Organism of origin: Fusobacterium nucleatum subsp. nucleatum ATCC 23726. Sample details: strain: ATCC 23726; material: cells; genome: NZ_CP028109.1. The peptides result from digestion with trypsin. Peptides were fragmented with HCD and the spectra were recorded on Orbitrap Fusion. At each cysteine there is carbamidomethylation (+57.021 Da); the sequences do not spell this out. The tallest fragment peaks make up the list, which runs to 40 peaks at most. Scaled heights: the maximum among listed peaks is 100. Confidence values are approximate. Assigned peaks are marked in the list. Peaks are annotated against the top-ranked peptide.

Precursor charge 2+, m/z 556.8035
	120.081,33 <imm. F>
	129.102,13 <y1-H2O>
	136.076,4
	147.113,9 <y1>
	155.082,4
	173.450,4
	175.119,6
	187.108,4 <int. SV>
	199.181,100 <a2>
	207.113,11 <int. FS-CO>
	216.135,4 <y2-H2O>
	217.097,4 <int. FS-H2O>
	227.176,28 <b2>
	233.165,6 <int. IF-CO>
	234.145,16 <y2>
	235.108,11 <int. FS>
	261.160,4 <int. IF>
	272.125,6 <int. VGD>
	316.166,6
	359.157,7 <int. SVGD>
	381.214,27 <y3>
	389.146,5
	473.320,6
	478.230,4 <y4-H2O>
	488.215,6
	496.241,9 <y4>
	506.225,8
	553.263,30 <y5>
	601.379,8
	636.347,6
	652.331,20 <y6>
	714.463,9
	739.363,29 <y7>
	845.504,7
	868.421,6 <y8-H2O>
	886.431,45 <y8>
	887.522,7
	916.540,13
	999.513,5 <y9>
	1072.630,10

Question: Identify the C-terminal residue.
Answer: Residue: lysine (K).

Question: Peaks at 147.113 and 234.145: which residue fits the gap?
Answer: The spacing comes out at 87.032. That corresponds to serine (S), residue mass 87.032.

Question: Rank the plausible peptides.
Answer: IIFSVGDFSK [99%]
Probable co-eluting peptide: QAVGGAIGVAMLQGIKR, charge 3, m/z 556.99; its peaks: 175.119 = y1 | 473.320 = y4 | 601.379 = y5 | 714.463 = y6 | 845.504 = y7 | 916.540 = y8 | 1072.630 = y10